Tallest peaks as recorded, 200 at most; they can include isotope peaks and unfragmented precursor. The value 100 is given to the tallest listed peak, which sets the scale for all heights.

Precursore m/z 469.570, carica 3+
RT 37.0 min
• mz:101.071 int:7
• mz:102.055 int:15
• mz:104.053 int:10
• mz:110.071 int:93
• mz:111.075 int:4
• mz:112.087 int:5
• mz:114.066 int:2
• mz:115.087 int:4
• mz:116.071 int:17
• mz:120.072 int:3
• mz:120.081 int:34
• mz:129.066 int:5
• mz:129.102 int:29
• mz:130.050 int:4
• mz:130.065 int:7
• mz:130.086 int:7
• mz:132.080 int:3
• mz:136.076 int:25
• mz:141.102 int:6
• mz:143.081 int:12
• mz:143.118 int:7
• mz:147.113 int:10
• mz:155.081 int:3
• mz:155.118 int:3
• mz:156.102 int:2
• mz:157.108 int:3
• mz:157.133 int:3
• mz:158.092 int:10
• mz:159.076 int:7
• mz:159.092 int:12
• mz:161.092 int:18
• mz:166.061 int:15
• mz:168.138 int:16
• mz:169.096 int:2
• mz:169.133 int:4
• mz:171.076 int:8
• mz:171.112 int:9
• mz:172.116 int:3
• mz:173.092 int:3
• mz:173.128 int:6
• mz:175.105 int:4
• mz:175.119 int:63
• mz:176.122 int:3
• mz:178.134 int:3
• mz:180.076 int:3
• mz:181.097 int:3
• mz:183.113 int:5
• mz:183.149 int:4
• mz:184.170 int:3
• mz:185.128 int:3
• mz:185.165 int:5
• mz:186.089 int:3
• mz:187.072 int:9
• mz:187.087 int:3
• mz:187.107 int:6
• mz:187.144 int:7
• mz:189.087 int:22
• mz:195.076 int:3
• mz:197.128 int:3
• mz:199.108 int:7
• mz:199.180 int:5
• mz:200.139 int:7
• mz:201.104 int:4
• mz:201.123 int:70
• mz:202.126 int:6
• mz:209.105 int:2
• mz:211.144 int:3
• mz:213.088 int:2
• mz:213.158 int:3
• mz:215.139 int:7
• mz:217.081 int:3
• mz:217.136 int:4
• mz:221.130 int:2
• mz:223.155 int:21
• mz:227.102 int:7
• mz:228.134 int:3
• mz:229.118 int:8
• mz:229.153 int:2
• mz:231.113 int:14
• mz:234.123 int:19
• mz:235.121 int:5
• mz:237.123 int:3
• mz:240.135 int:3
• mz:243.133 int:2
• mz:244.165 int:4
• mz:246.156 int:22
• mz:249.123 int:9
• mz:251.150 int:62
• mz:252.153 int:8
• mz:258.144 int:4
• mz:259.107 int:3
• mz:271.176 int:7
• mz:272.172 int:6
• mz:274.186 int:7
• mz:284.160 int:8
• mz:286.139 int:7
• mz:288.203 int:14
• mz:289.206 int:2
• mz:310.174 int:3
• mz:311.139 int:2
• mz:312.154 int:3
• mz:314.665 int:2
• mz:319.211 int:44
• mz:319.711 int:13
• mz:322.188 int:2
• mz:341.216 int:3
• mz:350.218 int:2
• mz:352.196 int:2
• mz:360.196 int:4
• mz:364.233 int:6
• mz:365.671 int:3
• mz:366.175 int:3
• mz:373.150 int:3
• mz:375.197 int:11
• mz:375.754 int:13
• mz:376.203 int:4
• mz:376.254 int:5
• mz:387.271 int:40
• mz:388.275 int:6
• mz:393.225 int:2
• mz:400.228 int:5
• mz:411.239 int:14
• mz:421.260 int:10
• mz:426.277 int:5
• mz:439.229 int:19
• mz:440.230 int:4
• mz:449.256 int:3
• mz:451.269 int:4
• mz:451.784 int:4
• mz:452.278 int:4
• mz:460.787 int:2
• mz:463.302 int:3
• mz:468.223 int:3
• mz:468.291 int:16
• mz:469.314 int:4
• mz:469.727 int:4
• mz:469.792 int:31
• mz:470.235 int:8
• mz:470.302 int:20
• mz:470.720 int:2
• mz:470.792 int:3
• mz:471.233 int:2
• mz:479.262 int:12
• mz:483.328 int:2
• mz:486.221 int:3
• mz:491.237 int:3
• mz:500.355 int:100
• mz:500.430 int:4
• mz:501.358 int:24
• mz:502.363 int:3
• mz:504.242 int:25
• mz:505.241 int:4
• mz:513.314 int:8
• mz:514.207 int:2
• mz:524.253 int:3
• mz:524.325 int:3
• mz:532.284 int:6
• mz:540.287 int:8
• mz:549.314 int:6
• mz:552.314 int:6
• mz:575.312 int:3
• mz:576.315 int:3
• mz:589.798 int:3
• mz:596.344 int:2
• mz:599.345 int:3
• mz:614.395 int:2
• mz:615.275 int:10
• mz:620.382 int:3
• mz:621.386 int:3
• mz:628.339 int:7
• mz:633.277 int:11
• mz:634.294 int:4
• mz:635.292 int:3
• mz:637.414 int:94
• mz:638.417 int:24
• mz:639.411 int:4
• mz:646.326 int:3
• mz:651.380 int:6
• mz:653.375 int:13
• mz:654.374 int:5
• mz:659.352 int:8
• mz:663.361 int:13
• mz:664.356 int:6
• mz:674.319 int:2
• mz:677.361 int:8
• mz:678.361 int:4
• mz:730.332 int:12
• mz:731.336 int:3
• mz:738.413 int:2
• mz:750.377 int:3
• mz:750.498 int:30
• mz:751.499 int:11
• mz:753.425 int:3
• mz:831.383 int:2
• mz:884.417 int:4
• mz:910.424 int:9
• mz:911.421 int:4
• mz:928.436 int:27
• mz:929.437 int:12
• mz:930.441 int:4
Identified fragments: imm E (102.055), imm H (110.071), imm H 13C (111.075), imm R-NH3 (112.087), y_1-H2O (157.108), y_1-NH3 (158.092), y_1 (175.119), y_1 13C (176.122), a_2 (201.123), a_2 13C (202.126), b_2 (229.118), b_4(2+) (240.135), y_2 (246.156), int. LLH (364.233), y_6(2+) (365.671), y_3 (375.197), y_3 13C (376.203), a_4 (451.269), b_4 (479.262), y_4 (504.242), y_4 13C (505.241), y_9-H2O(2+) (524.253), b_5 (576.315), y_10(2+) (589.798), y_5-H2O (615.275), y_5 (633.277), y_11(2+) (646.326), b_6-H2O (659.352), b_6 (677.361), b_6 13C (678.361), y_6 (730.332), y_6 13C (731.336), y_7 (831.383), y_8-H2O (910.424), y_8-H2O 13C (911.421), y_8 (928.436), y_8 13C (929.437), y_8 13C2 (930.441)
Best match: DLLHPTPEEEAR
Confidence in the match: 99%
PTMs: none
Chemical formula: C60H95N17O22
Theoretical neutral mass: 1405.6838 Da
Matched intensity: 26%
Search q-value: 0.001

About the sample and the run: Conditions of this sample: organism: Halichondria panicea; material: dissociated sponge cells. Peptides were produced with trypsin as the protease. Instrument: Q Exactive Plus, HCD.